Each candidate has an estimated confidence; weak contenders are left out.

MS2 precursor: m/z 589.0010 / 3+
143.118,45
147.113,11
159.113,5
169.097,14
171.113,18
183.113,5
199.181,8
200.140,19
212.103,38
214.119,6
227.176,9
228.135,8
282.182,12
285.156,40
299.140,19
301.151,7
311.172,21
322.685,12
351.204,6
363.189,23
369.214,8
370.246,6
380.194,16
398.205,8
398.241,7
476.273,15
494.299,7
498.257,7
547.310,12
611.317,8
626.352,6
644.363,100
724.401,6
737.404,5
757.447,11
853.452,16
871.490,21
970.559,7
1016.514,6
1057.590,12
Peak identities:
- 143.118: a_2
- 147.113: y_1
- 169.097: internal-PA
- 171.113: b_2
- 200.140: internal-IN-CO
- 212.103: internal-PN
- 214.119: internal-NV
- 228.135: internal-IN
- 282.182: internal-LPA
- 285.156: b_3
- 301.151: internal-NVS
- 311.172: internal-PNV
- 322.685: y_6(2+)
- 363.189: y_3
- 369.214: internal-PALS
- 370.246: a_4
- 398.205: internal-PNVS
- 398.241: b_4
- 476.273: y_4
- 498.257: internal-PALSE
- 547.310: y_5
- 611.317: internal-PNVSVN
- 626.352: y_6-H2O
- 644.363: y_6
- 757.447: y_7
- 871.490: y_8
- 970.559: y_9
- 1057.590: y_10
Putative peptide: GINLPNVSVNLPALSEK
Certainty: firm, 99%
Also possible: none
Mods: none; Elemental formula: C78H133N21O25; Calculated mass: 1763.9781 Da; Precursor mass error: +1.7 ppm; Share of listed intensity explained: 82%; Cleavages seen: 12 of 16; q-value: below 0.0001; Source protein: Pyruvate kinase (pyk, D5RFQ4); Taxon: Fusobacterium nucleatum; Residues the ladder does not order: G1-I2, P5-V7, S15-E16

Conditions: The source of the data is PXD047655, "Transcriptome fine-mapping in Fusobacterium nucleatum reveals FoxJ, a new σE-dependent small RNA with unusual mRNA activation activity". The specimen is from Fusobacterium nucleatum subsp. nucleatum ATCC 23726. Conditions of this sample: strain: ATCC 23726; material: cells; genome: NZ_CP028109.1. The peptides come from proteins digested with trypsin. The fragmentation method was HCD, and the measurements were made on Orbitrap Fusion.